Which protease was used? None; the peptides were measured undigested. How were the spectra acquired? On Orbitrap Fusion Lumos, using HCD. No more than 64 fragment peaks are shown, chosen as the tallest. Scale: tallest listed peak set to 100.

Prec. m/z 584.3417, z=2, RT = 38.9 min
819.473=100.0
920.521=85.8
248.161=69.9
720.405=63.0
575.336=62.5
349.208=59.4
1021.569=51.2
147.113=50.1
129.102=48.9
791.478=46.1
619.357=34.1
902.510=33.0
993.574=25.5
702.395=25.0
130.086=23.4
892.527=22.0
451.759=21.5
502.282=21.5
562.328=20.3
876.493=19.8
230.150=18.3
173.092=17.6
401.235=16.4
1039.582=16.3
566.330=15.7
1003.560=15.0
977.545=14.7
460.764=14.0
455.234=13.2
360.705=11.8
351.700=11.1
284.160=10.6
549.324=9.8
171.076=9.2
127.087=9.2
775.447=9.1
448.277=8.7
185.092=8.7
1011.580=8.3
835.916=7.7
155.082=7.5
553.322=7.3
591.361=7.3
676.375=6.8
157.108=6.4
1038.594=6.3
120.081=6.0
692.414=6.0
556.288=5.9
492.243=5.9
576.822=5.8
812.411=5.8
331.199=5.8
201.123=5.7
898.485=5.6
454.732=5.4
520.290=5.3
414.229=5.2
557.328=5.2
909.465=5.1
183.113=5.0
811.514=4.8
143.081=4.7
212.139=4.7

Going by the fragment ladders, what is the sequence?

For the precursor at m/z 584.3417 in charge state 2+, the neutral mass is 1166.669 Da.

y-ion series, C-terminus onward, starting at 19.018 (water plus a proton):
y1 147.113: +128.095 = K
y2 248.161: +101.048 = T
y3 349.208: +101.047 = T
y4 448.277: +99.069 = V
y5 549.324: +101.047 = T
y? 898.485: +349.161 = a gap that could be W + Y
y? 1011.580: +113.095 = L/I
From the final y ion to the whole peptide (MH+): 156.10 = R

The b series goes from the N-terminus, and its starting value is a proton (1.007):
b? 520.290: +519.283 = residues not identified by this step
b? 619.357: +99.067 = V
b? 720.405: +101.048 = T
b? 819.473: +99.068 = V
b? 920.521: +101.048 = T
b? 1021.569: +101.048 = T
From the last b ion to the whole peptide (MH+, less water): 128.10 = K

Joining the ladders at b 520.290 and y 898.485: 250.09 = a gap that could be C + F, or S + Y

Together the steps give RL{250.09}VTVTTK, with each open stretch written as its mass. L stands for leucine or isoleucine, which have the same mass.

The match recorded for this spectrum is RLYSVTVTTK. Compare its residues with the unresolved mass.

250.09 = YS (calculated 250.095)
Total: 1166.666 Da calculated, 1166.669 Da from the precursor.

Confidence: very high
Annotation:
  147.113 y1
  248.161 y2
  349.208 y3
  448.277 y4
  549.324 y5
  898.485 y8
  1011.580 y9
  520.290 b4
  619.357 b5
  720.405 b6
  360.705 b6++
  819.473 b7
  920.521 b8
  460.764 b8++
  1021.569 b9
  129.102 y1-H2O
  130.086 y1-NH3
  230.150 y2-H2O
  331.199 y3-H2O
  502.282 b4-H2O
  702.395 b6-H2O
  351.700 b6-H2O++
  401.235 b7-H2O++
  902.510 b8-H2O
  451.759 b8-H2O++
  1003.560 b9-H2O
  591.361 a5
  692.414 a6
  791.478 a7
  892.527 a8
  993.574 a9
  575.336 precursor-H2O++
  183.113 int VT-H2O
  201.123 int VT